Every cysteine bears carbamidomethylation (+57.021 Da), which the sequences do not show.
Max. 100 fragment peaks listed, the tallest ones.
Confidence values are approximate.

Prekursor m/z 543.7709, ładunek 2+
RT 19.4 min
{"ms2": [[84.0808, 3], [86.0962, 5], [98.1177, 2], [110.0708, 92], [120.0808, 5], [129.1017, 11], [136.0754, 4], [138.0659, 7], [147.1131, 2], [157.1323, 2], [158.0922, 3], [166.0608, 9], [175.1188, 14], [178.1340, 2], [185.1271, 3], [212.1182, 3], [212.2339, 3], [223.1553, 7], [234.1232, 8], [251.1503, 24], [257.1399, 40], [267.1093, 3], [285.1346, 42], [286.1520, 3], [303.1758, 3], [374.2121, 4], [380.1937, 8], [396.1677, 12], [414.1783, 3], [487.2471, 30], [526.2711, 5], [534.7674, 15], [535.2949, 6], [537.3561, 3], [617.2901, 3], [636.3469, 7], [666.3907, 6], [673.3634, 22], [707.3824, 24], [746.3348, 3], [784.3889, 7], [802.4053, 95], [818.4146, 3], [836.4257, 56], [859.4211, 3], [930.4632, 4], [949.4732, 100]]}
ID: HFEEGLAGAR, 0.99
Modifications: none | Error: +1.7 ppm | Taxon: Toxoplasma gondii | Observed mass: 1085.527 Da | Residues whose order the peaks leave open: E4-L6, G8-A9
Annotation: y1 175.1188, y3 303.1758, y4 374.2121, y7 673.3634, y8 802.4053, y9 949.4732, b2 285.1346, b3 414.1783, y1-NH3 158.0922, y3-NH3 286.1520, y8-H2O 784.3889, b3-H2O 396.1677, a2 257.1399, parent-H2O^2 534.7674, LA-CO internal 157.1323, LA internal 185.1271, immonium L/I 86.0962, immonium H 110.0708, immonium F 120.0808

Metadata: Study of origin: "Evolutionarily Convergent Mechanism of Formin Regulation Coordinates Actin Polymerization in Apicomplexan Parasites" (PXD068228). Material from Toxoplasma gondii ME49 was analysed. The sample was digested using trypsin. The instrument was Orbitrap Eclipse.